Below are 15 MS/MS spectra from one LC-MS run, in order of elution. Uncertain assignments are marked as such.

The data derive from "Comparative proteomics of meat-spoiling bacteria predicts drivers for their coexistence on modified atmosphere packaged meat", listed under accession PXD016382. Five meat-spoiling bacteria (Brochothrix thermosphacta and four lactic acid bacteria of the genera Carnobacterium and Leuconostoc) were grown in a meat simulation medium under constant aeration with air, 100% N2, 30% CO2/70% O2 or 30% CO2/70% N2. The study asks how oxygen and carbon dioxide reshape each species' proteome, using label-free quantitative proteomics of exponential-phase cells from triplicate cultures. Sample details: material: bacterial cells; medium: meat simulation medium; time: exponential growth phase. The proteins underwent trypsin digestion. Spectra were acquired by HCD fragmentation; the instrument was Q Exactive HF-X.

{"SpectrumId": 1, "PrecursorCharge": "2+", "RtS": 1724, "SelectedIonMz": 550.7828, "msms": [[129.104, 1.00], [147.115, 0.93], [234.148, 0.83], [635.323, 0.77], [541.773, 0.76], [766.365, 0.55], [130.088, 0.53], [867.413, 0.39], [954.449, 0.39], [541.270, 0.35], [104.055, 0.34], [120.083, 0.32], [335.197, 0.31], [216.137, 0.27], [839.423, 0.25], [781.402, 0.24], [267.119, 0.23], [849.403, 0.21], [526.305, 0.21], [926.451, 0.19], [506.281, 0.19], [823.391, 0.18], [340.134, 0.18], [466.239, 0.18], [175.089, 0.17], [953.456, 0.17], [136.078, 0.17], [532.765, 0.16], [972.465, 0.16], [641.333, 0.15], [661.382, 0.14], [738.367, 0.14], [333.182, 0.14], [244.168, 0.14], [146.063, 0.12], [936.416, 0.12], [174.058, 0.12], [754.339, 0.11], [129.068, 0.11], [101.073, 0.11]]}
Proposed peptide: RSVYEMTSK
Certainty: 99%
Ions assigned: [(147.115, "y1"), (234.148, "y2"), (335.197, "y3"), (466.239, "y4"), (506.281, "b4"), (635.323, "b5"), (766.365, "b6"), (867.413, "b7"), (954.449, "b8"), (129.104, "y1-H2O"), (130.088, "y1-NH3"), (216.137, "y2-H2O"), (849.403, "b7-H2O"), (738.367, "a6"), (839.423, "a7"), (926.451, "a8"), (541.773, "prec-H2O^2+"), (104.055, "imm(M)"), (136.078, "imm(Y)")]

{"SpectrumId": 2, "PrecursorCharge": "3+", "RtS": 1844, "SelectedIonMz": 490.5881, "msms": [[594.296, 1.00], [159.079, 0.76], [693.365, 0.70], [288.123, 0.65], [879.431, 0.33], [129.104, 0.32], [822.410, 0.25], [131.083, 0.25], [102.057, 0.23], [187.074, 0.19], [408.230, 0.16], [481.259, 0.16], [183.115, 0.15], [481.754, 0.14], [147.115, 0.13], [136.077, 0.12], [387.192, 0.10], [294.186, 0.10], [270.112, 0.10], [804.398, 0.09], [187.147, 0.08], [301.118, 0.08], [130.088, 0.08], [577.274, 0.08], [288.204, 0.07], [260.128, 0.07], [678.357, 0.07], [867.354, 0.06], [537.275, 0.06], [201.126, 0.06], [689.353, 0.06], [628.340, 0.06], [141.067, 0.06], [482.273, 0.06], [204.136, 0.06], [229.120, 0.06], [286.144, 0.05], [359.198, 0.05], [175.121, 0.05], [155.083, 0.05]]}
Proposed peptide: KISEYGM(ox)QLQEK
Certainty: 60%
Other possibilities: something else, probability 40%
Ions assigned: [(147.115, "y1"), (678.357, "b6"), (130.088, "y1-NH3"), (387.192, "y3-NH3"), (628.340, "y5-NH3"), (136.077, "imm(Y)")]

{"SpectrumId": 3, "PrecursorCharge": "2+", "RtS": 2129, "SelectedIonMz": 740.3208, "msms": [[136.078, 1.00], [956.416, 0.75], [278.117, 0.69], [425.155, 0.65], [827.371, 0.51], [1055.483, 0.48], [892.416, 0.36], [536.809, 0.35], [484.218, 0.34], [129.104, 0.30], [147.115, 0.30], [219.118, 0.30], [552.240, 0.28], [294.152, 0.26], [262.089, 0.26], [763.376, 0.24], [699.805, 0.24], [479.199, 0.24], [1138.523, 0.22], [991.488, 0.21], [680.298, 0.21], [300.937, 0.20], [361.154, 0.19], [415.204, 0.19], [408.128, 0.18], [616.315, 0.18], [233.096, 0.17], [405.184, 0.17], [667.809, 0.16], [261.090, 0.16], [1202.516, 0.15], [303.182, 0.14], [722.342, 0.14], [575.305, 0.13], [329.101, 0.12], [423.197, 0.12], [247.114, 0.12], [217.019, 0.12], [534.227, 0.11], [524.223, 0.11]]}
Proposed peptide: YNM(ox)VEFQEEM(ox)K
Certainty: 99%
Ions assigned: [(147.115, "y1"), (294.152, "y2"), (423.197, "y3"), (552.240, "y4"), (680.298, "y5"), (827.371, "y6"), (956.416, "y7"), (1055.483, "y8"), (1202.516, "y9"), (278.117, "b2"), (425.155, "b3"), (524.223, "b4"), (129.104, "y1-H2O"), (405.184, "y3-H2O"), (534.227, "y4-H2O"), (763.376, "y6-CH4SO"), (892.416, "y7-CH4SO"), (991.488, "y8-CH4SO"), (1138.523, "y9-CH4SO"), (261.090, "b2-NH3"), (361.154, "b3-CH4SO"), (408.128, "b3-NH3"), (219.118, "int M(ox)V-CO"), (247.114, "int M(ox)V"), (262.089, "int NM(ox)"), (136.078, "imm(Y)")]

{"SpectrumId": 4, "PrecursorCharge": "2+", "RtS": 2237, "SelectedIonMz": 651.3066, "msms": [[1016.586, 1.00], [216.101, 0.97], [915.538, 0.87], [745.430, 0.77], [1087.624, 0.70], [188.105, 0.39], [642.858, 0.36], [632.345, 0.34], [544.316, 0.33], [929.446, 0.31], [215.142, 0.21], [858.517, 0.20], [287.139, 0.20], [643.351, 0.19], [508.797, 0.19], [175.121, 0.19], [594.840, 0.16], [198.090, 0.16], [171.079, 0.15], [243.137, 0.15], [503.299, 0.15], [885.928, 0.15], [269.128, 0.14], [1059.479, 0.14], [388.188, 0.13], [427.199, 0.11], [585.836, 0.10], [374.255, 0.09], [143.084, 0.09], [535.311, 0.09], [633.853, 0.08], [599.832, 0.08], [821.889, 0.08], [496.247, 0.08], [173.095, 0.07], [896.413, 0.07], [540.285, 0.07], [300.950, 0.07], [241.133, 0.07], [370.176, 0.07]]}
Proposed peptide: IEYDEGVYEGK
Certainty: 90%
Ions assigned: [(496.247, "y4"), (896.413, "y8"), (1059.479, "y9"), (243.137, "b2"), (388.188, "b3-H2O"), (215.142, "a2")]

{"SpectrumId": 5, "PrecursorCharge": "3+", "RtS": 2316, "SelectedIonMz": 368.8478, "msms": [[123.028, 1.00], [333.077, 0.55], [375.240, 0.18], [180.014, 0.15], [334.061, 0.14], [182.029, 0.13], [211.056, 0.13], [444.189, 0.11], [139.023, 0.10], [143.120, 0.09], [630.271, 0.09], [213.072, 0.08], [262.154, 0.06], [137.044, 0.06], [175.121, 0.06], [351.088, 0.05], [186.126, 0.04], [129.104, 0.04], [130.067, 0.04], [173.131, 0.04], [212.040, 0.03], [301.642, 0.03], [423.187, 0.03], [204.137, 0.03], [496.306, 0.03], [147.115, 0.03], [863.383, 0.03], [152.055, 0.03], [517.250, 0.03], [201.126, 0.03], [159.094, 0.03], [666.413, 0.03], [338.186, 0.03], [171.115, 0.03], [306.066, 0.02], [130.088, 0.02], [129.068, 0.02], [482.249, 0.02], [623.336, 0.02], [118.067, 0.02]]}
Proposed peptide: AGLEDHFMGK
Certainty: 90%
Ions assigned: [(147.115, "y1"), (204.137, "y2"), (482.249, "y4"), (863.383, "y7"), (517.250, "y9^2+"), (129.068, "b2"), (129.104, "y1-H2O"), (130.088, "y1-NH3"), (186.126, "y2-H2O"), (301.642, "y5-NH3^2+"), (423.187, "y7-H2O^2+")]

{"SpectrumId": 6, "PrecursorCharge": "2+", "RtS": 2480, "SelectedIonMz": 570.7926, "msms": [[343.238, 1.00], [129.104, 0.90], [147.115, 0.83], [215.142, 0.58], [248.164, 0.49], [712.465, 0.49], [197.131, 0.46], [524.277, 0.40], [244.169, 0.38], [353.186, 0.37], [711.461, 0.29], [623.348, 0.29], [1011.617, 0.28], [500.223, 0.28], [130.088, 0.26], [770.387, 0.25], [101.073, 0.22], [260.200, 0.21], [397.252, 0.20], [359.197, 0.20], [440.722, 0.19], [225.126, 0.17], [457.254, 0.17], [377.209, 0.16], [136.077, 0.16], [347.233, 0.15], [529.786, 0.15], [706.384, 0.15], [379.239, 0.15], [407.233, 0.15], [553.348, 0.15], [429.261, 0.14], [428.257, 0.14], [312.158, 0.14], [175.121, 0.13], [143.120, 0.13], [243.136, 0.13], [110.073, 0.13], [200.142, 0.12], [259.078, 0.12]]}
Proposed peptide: ELQM(ox)VFETK
Certainty: 99%
Ions assigned: [(147.115, "y1"), (248.164, "y2"), (377.209, "y3"), (524.277, "y4"), (623.348, "y5"), (770.387, "y6"), (243.136, "b2"), (129.104, "y1-H2O"), (130.088, "y1-NH3"), (359.197, "y3-H2O"), (706.384, "y6-CH4SO"), (440.722, "y7-H2O^2+"), (225.126, "b2-H2O"), (353.186, "b3-H2O"), (500.223, "b4-H2O"), (215.142, "a2"), (101.073, "imm(Q)")]

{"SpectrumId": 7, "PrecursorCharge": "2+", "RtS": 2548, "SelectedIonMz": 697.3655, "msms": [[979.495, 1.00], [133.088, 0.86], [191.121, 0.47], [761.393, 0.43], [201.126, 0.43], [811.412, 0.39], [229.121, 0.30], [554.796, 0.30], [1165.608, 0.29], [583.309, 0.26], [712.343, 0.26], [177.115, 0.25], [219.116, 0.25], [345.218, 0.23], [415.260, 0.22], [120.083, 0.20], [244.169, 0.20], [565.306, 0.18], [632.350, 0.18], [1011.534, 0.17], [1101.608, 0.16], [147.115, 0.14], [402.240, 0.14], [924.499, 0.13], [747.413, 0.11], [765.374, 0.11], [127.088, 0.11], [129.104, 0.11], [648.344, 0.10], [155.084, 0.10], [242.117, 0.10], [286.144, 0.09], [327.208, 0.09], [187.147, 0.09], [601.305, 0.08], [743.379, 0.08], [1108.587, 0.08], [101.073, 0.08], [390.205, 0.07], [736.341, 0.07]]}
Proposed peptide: VEGPSLVM(ox)YGPTK
Certainty: 99%
Ions assigned: [(147.115, "y1"), (345.218, "y3"), (402.240, "y4"), (565.306, "y5"), (712.343, "y6"), (811.412, "y7"), (924.499, "y8"), (1011.534, "y9"), (1108.587, "y10"), (554.796, "y10^2+"), (1165.608, "y11"), (229.121, "b2"), (286.144, "b3"), (129.104, "y1-H2O"), (327.208, "y3-H2O"), (648.344, "y6-CH4SO"), (747.413, "y7-CH4SO"), (1101.608, "y11-CH4SO"), (201.126, "a2"), (242.117, "int GPS")]

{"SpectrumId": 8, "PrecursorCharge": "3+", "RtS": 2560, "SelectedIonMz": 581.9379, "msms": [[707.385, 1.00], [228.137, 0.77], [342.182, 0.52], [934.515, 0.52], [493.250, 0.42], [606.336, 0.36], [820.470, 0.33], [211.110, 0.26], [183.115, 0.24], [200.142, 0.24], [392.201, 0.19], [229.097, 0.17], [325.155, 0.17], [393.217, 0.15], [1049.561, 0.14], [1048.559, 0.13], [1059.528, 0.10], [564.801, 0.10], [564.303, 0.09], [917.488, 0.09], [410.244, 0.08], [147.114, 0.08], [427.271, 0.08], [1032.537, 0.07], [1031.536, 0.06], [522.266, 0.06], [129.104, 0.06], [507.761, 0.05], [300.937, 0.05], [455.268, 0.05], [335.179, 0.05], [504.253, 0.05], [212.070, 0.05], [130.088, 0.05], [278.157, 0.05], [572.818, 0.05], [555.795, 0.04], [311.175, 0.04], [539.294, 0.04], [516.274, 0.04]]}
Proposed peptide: IM(ox)DKFEPEDFAEEK
Certainty: 60%
Other possibilities: something else, probability 40%
Ions assigned: [(147.114, "y1"), (504.253, "b4"), (129.104, "y1-H2O"), (130.088, "y1-NH3")]

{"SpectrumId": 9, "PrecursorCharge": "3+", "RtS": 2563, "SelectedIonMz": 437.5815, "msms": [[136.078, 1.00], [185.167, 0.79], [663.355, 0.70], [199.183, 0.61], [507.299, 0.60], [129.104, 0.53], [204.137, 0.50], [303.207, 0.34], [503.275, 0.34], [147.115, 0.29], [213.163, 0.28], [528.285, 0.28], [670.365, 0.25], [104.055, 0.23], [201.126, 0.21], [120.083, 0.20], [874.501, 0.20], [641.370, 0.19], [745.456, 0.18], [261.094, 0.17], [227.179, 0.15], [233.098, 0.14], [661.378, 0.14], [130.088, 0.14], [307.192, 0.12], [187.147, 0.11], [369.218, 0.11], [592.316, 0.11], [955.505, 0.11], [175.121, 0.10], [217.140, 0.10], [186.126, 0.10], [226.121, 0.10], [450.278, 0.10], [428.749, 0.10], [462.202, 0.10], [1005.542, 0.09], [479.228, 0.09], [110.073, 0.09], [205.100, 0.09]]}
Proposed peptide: INKGDIYGFVGK
Certainty: 99%
Ions assigned: [(147.115, "y1"), (204.137, "y2"), (303.207, "y3"), (450.278, "y4"), (507.299, "y5"), (670.365, "y6"), (955.505, "y9"), (528.285, "b5"), (641.370, "b6"), (129.104, "y1-H2O"), (130.088, "y1-NH3"), (186.126, "y2-H2O"), (120.083, "imm(F)"), (136.078, "imm(Y)")]

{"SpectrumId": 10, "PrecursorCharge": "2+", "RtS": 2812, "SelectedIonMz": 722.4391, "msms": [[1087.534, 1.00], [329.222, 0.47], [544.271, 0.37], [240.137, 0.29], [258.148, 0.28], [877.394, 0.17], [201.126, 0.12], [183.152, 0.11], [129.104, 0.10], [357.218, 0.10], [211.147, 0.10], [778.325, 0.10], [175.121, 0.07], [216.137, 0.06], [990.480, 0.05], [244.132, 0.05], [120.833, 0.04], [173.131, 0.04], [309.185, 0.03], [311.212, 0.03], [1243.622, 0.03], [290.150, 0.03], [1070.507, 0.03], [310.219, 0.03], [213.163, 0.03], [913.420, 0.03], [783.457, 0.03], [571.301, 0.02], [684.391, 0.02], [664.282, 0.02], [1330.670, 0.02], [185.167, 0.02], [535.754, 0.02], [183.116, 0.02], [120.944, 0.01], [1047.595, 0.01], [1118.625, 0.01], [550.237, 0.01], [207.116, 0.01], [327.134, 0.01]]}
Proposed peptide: IVIATTNTTAVLAR
Certainty: 90%
Ions assigned: [(175.121, "y1"), (1047.595, "y10"), (1118.625, "y11"), (213.163, "b2"), (357.218, "y7-H2O^2+"), (185.167, "a2")]

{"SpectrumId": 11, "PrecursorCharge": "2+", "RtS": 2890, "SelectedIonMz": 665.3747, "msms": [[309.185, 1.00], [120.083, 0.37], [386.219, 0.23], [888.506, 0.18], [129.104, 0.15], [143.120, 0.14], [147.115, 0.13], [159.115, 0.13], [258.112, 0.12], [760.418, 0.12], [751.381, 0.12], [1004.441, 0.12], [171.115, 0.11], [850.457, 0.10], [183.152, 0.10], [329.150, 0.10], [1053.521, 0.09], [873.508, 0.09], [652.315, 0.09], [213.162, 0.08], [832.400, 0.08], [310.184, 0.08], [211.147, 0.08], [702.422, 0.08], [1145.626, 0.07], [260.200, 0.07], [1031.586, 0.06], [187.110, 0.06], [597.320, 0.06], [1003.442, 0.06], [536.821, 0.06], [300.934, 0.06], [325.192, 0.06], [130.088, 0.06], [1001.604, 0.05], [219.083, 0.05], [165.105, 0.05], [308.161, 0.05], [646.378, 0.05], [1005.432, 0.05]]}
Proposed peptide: AGEALWDKLAGAK
Certainty: 90%
Ions assigned: [(147.115, "y1"), (702.422, "y7"), (888.506, "y8"), (536.821, "y10^2+"), (258.112, "b3"), (329.150, "b4"), (129.104, "y1-H2O"), (130.088, "y1-NH3")]
Likely co-fragmented peptide: SVNGTLNFIPNR/2 at m/z 666.36, with b2 187.110, y3 386.219, y5 646.378, y6 760.418, y7 873.508, y10 1145.626

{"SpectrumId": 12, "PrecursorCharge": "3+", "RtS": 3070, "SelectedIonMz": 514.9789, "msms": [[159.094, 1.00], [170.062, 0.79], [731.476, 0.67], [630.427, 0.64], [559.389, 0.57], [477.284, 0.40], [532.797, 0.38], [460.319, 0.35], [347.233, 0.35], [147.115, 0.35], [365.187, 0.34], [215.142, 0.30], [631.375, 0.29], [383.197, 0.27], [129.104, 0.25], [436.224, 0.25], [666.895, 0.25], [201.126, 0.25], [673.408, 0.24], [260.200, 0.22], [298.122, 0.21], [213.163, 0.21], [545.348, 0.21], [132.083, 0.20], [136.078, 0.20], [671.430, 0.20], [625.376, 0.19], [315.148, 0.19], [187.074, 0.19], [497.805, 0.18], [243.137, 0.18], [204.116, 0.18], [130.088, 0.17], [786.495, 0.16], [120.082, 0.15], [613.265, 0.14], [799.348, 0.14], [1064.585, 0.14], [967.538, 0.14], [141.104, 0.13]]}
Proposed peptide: IPASFSGLVGLKPTR
Certainty: 60%
Other possibilities: something else, probability 40%
Ions assigned: [(671.430, "y6"), (631.375, "y12^2+"), (666.895, "y13^2+"), (625.376, "b13-H2O^2+"), (120.082, "imm(F)")]

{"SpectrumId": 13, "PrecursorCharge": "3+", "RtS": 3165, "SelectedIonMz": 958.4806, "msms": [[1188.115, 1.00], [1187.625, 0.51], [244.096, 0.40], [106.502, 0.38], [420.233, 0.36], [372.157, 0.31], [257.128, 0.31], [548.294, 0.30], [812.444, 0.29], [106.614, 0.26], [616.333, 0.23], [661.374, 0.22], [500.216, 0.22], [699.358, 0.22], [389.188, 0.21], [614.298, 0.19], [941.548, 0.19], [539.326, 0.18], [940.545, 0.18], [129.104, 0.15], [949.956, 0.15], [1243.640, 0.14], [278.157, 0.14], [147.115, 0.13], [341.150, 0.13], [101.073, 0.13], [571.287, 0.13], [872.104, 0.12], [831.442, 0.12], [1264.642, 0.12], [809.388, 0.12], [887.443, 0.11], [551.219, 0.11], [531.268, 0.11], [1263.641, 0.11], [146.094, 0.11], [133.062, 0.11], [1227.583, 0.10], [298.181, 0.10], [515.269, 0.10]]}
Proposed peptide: DQQQPDTEKPIVTEKDMEQIIEMK
Certainty: 90%
Ions assigned: [(147.115, "y1"), (278.157, "y2"), (1264.642, "y10"), (244.096, "b2"), (372.157, "b3"), (500.216, "b4"), (129.104, "y1-H2O"), (389.188, "y3-H2O"), (341.150, "int QPD"), (101.073, "imm(Q)")]

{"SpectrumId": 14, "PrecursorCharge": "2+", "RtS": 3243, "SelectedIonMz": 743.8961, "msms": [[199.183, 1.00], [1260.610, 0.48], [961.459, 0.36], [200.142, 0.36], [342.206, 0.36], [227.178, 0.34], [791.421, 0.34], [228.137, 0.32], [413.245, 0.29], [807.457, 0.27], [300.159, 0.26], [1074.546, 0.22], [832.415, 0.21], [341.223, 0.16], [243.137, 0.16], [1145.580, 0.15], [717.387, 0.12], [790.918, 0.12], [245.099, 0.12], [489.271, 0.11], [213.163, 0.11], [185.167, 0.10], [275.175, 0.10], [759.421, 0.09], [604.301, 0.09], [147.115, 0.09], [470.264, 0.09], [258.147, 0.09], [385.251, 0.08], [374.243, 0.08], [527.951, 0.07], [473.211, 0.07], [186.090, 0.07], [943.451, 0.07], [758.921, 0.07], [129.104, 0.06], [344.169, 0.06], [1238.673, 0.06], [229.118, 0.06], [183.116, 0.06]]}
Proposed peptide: LIDALEDLDDVQK
Certainty: 99%
Ions assigned: [(147.115, "y1"), (275.175, "y2"), (374.243, "y3"), (489.271, "y4"), (604.301, "y5"), (717.387, "y6"), (832.415, "y7"), (961.459, "y8"), (1074.546, "y9"), (1145.580, "y10"), (1260.610, "y11"), (227.178, "b2"), (342.206, "b3"), (413.245, "b4"), (129.104, "y1-H2O"), (258.147, "y2-NH3"), (943.451, "y8-H2O"), (199.183, "a2"), (385.251, "a4"), (200.142, "int VQ-CO"), (228.137, "int VQ"), (243.137, "int LE"), (300.159, "int IDA")]

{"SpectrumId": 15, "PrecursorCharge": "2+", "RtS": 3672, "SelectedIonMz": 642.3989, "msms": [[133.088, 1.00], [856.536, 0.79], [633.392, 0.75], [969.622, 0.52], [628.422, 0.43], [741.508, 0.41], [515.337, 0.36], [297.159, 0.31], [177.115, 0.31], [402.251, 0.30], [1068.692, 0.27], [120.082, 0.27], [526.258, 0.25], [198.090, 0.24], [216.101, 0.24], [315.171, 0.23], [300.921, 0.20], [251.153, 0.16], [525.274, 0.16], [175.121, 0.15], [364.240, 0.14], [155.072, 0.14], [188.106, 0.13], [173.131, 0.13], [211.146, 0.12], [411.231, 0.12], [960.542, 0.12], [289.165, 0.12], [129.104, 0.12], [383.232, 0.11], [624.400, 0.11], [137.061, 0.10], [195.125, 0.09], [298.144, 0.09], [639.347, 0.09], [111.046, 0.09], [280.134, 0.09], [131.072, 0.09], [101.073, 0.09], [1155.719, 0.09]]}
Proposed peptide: QSVIDLLIINR
Certainty: 99%
Ions assigned: [(175.121, "y1"), (289.165, "y2"), (402.251, "y3"), (515.337, "y4"), (628.422, "y5"), (741.508, "y6"), (856.536, "y7"), (969.622, "y8"), (1068.692, "y9"), (1155.719, "y10"), (216.101, "b2"), (315.171, "b3"), (198.090, "b2-H2O"), (297.159, "b3-H2O"), (298.144, "b3-NH3"), (411.231, "b4-NH3"), (525.274, "b5-H2O"), (526.258, "b5-NH3"), (639.347, "b6-NH3"), (101.073, "a1"), (188.106, "a2"), (633.392, "prec-H2O^2+")]